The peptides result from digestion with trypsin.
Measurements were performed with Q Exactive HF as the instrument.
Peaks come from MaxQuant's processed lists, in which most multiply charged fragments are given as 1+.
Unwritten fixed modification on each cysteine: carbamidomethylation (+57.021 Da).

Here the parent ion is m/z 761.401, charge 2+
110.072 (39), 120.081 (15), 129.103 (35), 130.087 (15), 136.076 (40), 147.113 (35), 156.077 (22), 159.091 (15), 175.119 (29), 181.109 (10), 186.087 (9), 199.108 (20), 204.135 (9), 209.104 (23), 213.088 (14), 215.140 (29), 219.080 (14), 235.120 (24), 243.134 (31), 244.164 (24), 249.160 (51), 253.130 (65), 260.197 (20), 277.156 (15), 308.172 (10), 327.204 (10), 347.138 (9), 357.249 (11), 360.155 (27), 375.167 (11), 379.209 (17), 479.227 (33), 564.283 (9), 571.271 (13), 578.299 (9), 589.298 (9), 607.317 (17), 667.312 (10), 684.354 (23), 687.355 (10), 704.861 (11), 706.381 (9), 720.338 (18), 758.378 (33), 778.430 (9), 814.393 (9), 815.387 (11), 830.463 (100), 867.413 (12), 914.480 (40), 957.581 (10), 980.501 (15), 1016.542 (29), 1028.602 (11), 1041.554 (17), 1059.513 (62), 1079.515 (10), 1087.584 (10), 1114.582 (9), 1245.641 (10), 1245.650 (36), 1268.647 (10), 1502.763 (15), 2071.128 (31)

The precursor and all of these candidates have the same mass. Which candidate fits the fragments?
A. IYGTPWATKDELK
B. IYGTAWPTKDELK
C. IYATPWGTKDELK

Option B: IYGTAWPTKDELK.

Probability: 99%
Fragment assignments: 830.463 = y7, 249.160 = a2, 136.076 = Y immonium, 1245.650 = y11, 147.113 = y1, 129.103 = y1-H2O, 1016.542 = y8, 684.354 = PTKDEL internal, 260.197 = y2, 130.087 = y1-NH3, 159.091 = W immonium, 277.156 = b2, 571.271 = PTKDE internal, 704.861 = y12^2, 1087.584 = y9, 327.204 = PTK internal